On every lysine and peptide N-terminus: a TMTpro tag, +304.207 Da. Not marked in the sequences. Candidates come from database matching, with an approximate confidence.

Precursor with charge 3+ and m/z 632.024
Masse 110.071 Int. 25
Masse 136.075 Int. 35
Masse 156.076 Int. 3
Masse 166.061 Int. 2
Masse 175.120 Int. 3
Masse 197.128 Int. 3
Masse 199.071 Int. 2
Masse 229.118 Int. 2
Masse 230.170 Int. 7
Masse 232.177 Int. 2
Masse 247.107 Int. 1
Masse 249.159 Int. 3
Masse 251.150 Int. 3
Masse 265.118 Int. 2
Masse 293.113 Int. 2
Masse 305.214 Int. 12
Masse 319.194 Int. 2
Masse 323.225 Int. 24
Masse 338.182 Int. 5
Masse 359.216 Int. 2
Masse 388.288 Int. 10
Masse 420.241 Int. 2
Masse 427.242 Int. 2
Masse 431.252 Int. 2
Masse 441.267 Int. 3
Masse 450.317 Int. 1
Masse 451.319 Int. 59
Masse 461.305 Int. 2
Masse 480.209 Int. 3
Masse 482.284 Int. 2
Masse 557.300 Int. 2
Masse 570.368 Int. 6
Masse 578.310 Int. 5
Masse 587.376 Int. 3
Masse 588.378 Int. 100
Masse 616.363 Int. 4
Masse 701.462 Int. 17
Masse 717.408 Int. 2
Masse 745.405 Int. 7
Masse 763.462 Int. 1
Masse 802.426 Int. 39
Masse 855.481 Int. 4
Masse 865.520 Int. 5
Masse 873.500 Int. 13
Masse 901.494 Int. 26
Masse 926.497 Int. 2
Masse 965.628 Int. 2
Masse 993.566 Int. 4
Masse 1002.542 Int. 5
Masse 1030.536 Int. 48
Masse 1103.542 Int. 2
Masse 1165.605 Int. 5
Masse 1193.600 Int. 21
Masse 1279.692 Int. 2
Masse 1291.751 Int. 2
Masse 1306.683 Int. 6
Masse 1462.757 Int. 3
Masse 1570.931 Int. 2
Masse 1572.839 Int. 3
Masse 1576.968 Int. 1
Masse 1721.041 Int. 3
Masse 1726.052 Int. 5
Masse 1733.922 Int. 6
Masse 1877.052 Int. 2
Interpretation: Q[-17.0265]ISEGVEYIHK
Certainty: 0.70
Also possible: none found
Measured neutral mass: 1893.050 Da
Ions assigned:
588.378  y(2)
451.319  y(1)
1030.536  b(7)
802.426  b(5)
136.075  immonium Y
901.494  b(6)
110.071  immonium H
1193.600  b(8)
701.462  y(3)
873.500  a(6)
305.214  tag ion
745.405  b(4)
1306.683  b(9)
570.368  y(2)-H2O
1165.605  a(8)
1002.542  a(7)
993.566  y(5)
616.363  b(3)
251.150  internal IH
265.118  internal EY-CO
717.408  a(4)
229.118  internal VE
293.113  internal EY

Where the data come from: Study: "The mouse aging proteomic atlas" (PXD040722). Sample source (organism): Mus musculus. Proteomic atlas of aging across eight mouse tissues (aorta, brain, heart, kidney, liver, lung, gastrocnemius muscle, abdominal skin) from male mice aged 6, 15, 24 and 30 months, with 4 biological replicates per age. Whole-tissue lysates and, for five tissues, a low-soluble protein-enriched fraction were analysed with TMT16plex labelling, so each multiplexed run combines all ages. Tissue pulverised in liquid nitrogen; whole-tissue lysate in Laemmli buffer or low-soluble fraction after SDS/water washes; S-Trap trypsin digestion, TMT16plex labelling, high-pH RP fractionation; nano-LC C18 on Orbitrap Fusion Lumos, positive DDA. Experimental condition: strain: C57BL/6J; genotype: wild type; mixed in run: ages 6, 15, 24 and 30 months. The digest was prepared with trypsin. Tandem mass spectra were obtained on Orbitrap Fusion Lumos.